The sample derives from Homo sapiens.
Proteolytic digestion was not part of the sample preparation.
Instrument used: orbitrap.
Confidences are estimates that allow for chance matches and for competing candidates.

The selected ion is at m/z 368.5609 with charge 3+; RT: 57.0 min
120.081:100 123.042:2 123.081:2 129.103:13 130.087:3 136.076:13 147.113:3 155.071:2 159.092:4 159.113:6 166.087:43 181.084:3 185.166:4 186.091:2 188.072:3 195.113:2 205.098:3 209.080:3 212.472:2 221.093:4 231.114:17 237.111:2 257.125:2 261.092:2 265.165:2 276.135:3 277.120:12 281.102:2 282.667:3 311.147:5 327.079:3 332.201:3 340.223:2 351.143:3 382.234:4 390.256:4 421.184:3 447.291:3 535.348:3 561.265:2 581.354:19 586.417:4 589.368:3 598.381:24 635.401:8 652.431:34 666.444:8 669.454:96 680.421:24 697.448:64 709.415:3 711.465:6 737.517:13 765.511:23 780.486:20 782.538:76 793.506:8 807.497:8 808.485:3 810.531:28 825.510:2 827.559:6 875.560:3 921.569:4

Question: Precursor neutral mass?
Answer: Neutral mass: 1102.661 Da; formula: (m/z − 1.00728) × 3.

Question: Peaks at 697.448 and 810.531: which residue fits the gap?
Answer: Difference 113.083, in line with leucine or isoleucine (L/I) (residue mass 113.084).

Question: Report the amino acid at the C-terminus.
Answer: Phenylalanine [F].

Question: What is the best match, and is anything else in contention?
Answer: KRKGQVIQF
Estimated confidence: 0.99

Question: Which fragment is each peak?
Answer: 120.081 = Imm-F; 166.087 = y1; 276.135 = y2-H2O; 277.120 = y2-NH3; 340.223 = b6-H2O++; 581.354 = b5-NH3; 598.381 = b5; 669.454 = a6; 680.421 = b6-NH3; 697.448 = b6; 782.538 = a7; 793.506 = b7-NH3; 810.531 = b7; 921.569 = b8-NH3

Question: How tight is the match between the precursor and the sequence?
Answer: That is an error of -0.2 ppm, since the calculated m/z is 368.5610.

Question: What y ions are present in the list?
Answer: y1.

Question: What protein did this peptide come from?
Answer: Large ribosomal subunit protein eL42 (RPL36A, P83881), residues 98 to 106 (not unique: other genes encoding it, 1).

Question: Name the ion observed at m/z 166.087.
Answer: The peak at m/z 166.087 is y1: the last residue (F), charge 1+.